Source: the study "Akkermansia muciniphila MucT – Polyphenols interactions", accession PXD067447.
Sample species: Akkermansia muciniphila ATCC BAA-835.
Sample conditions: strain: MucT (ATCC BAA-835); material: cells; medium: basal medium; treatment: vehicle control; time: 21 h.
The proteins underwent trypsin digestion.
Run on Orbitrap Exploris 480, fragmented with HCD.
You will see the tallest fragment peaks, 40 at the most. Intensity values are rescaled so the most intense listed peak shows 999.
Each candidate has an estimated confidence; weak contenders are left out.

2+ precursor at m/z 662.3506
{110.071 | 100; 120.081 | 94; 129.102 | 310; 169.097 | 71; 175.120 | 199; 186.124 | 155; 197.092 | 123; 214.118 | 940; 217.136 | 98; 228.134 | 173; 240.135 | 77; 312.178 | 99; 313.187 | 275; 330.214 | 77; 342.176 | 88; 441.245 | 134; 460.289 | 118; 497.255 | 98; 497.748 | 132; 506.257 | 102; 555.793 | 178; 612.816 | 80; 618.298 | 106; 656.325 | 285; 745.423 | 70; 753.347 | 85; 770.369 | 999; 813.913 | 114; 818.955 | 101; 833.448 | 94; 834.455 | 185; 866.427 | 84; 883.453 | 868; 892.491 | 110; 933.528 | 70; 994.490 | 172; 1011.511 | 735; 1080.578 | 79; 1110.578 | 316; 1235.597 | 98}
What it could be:
1. VNVQINGTWHR, probability 0.99
Modifications: none | Monoisotopic mass: 1322.6844 Da | Precursor error: +1.7 ppm | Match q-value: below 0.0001 | Observed mass: 1322.687 Da
Matched peaks:
| m/z | ion |
|---|---|
| 110.071 | imm. H |
| 175.120 | y1 |
| 186.124 | a2 |
| 197.092 | b2-NH3 |
| 214.118 | b2 |
| 228.134 | VQ internal |
| 312.178 | y2 |
| 313.187 | b3 |
| 342.176 | NVQ internal |
| 441.245 | b4 |
| 497.255 | y8-H2O++ |
| 497.748 | y8-NH3++ |
| 506.257 | y8++ |
| 555.793 | y9++ |
| 612.816 | y10++ |
| 656.325 | y5 |
| 753.347 | y6-NH3 |
| 770.369 | y6 |
| 866.427 | y7-NH3 |
| 883.453 | y7 |
| 994.490 | y8-NH3 |
| 1011.511 | y8 |
| 1110.578 | y9 |